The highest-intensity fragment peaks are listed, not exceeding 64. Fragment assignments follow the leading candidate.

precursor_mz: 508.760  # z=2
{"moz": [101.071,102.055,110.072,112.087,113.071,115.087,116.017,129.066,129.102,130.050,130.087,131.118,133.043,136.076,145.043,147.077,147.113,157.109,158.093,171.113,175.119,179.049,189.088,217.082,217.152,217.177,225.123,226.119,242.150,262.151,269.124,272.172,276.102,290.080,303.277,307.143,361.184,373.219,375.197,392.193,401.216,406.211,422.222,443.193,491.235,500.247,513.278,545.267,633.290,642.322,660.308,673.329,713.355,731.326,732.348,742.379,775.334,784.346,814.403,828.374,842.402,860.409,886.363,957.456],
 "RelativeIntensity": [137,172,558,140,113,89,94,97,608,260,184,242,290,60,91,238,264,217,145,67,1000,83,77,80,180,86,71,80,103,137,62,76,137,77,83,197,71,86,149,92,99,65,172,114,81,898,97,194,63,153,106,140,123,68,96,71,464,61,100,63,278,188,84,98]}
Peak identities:
175.119  y1 +R
375.197  y3 +AE
633.290  y5 +EE
732.348  y6 +V
860.409  y7 +Q
513.278  b4
642.322  b5 +E
713.355  b6 +A
842.402  b7 +E
157.109  y1-18
158.093  y1-17
814.403  a7
500.247  p-17(2+)
101.071  imm Q
102.055  imm E
112.087  imm R-17
Best hit: RQVEEAER
Est. probability: 0.99
PTMs: none | Backbone bonds with an ion: 7 of 7 | Protein match: Plectin (PLEC, Q15149) | Protein positions: 2246-2253 | Measured neutral mass: 1015.505 Da

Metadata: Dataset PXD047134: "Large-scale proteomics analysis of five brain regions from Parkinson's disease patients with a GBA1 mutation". Taxonomy: Homo sapiens. Recorded for this sample: material: brain tissue; clinical group: idiopathic Parkinson's disease. Proteins were proteolysed with trypsin. The instrument in this experiment was Q Exactive HF; ions were fragmented by HCD.